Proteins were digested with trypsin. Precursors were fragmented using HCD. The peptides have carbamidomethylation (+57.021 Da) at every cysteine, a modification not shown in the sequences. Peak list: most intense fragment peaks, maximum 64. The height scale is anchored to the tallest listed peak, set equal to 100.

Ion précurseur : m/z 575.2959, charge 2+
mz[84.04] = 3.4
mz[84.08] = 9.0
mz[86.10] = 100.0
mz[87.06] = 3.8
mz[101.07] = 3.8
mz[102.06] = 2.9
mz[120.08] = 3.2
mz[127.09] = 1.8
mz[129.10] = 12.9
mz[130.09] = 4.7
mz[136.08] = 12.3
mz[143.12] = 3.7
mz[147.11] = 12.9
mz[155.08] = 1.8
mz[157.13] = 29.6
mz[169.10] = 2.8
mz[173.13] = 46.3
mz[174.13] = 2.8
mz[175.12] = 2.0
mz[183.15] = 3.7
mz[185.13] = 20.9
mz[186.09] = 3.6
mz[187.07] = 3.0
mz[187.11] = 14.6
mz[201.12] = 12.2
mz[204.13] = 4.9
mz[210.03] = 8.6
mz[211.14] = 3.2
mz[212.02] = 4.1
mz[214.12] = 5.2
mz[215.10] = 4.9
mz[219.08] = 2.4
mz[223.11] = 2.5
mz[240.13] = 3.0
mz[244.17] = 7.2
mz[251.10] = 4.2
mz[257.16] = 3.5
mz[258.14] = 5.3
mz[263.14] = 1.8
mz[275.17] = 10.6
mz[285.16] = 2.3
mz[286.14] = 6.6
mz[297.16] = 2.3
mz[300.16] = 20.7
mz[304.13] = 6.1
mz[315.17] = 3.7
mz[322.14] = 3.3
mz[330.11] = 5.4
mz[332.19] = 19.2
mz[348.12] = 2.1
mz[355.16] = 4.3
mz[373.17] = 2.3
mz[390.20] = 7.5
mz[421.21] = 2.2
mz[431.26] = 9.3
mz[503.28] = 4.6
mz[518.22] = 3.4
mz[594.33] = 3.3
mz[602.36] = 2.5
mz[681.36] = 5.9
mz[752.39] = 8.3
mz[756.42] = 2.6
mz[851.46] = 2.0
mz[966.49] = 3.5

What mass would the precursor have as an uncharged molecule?
M = (m/z − 1.00728) × 2 = 1148.577 Da.

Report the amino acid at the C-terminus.
K (lysine).

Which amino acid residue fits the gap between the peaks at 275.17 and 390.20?
The interval measures 115.03 and matches aspartate (D), residue mass 115.03.

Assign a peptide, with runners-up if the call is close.
SLEAM[+15.9949]VIDAGK
P(correct): 99%
Competing matches: -

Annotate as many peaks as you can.
86.10 L/I immonium | 173.13 a2 | 187.11 y2-NH3 | 147.11 y1 | 129.10 y1-H2O | 201.12 b2 | 275.17 y3 | 84.08 K-NH3 immonium | 390.20 y4 | 330.11 int(EAM[+15.9949]-H2O) | 258.14 y3-NH3 | 204.13 y2 | 130.09 y1-NH3 | 503.28 y5 | 257.16 y3-H2O | 84.04 E-H2O immonium | 187.07 int(DA) | 102.06 E immonium | 174.13 a2 isotope | 756.42 y8-CH4SO | 602.36 y6 | 219.08 int(AM[+15.9949]) | 373.17 y4-NH3 | 348.12 int(EAM[+15.9949])
Likely also present: LADVASYVGQK (2+), giving 185.13 b2 | 300.16 b3 | 332.19 y3 | 431.26 y4 | 681.36 y6 | 752.39 y7 | 851.46 y8 | 966.49 y9